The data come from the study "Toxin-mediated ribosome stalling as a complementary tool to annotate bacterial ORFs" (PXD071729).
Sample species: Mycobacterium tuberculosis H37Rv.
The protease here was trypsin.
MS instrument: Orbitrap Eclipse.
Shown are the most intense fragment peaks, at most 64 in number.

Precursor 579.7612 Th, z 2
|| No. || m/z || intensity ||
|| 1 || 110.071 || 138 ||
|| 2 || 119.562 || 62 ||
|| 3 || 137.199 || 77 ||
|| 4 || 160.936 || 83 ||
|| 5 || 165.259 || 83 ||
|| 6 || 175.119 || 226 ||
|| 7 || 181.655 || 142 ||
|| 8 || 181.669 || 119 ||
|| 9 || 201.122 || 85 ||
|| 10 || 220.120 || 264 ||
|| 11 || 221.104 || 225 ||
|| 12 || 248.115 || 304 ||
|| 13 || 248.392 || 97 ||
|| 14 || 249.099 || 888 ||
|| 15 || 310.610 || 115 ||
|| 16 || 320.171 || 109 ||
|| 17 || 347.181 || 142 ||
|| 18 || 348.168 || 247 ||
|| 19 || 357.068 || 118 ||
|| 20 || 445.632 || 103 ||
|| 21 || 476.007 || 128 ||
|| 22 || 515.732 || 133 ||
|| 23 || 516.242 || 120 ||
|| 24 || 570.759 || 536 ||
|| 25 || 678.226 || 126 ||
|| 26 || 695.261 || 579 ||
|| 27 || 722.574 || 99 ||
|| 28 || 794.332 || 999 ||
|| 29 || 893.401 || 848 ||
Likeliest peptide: QHVVNMC(+57.02)DR
Chance of being right: 99%
Competing matches: none in contention
Modifications: carbamidomethylation on C7
Formula: C45H75N17O15S2
Theoretical neutral mass: 1157.5070 Da
Backbone bonds with an ion: 5 of 8
Protein's organism: Mycobacterium tuberculosis
Order not shown by the fragments: N5-D8
Peak labels:
175.119,y1
695.261,y5
794.332,y6
893.401,y7
515.732,y8^2+
678.226,y5-17
248.115,b2-18
249.099,b2-17
347.181,b3-18
348.168,b3-17
570.759,precursor-18^2+
110.071,immonium H